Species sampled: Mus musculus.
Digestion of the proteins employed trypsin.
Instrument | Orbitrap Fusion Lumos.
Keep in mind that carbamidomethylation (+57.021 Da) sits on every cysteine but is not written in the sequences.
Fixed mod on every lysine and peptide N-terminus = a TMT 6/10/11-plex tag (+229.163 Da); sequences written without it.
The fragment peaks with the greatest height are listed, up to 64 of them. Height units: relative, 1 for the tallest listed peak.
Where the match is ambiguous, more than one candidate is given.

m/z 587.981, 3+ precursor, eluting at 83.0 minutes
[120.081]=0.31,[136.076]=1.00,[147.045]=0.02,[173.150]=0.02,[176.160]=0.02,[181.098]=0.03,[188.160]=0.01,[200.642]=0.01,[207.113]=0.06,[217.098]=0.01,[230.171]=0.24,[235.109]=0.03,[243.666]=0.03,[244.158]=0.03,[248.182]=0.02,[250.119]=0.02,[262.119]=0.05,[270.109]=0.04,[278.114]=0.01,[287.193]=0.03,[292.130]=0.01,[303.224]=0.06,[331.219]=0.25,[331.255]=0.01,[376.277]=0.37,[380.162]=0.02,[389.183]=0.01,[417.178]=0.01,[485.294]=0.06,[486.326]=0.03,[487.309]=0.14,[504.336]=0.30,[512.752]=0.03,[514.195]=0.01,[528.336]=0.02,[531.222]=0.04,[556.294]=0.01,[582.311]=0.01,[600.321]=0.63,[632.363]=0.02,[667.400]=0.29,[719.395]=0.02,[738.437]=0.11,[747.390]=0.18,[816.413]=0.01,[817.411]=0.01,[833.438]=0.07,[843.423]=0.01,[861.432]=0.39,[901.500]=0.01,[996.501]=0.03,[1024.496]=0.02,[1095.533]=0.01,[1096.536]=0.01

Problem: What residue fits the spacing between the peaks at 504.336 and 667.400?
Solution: Gap 163.064: tyrosine (Y), residue mass 163.063.

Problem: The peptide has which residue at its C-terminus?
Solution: Lysine, K.

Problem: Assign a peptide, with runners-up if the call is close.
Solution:
  TPGDFNYAYQK (0.99)

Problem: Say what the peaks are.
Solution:
ion	m/z
immonium Y	136.076
b4	600.321
b6	861.432
y1	376.277
immonium F	120.081
y2	504.336
y3	667.400
b1	331.219
intact tag	230.171
b5	747.390
y2-NH3	487.309
y4	738.437
a6	833.438
a1	303.224
b3	485.294
internal-YA-CO	207.113
internal-FN	262.119
internal-PGDFN	531.222
internal-PGD	270.109
internal-YA	235.109
y2-H2O	486.326
y2-NH3++	244.158
a7	996.501
b7	1024.496
a5	719.395
internal-NY-CO	250.119
y5	901.500
precursor-NH3+++	582.311
internal-PGDF	417.178
b6-H2O	843.423
b8 M+1	1096.536
b8	1095.533
internal-YQ	292.130
internal-NY	278.114

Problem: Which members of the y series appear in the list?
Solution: y1, y2, y3, y4 and y5.

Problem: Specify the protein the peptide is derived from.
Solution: Microtubule-associated protein 1B (Map1b, P14873), residues 1860 to 1870.

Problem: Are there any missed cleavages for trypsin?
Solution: Missed sites: 0.

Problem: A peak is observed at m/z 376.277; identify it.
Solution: m/z 376.277 is identified as y1, representing the last residue (K), charge 1+.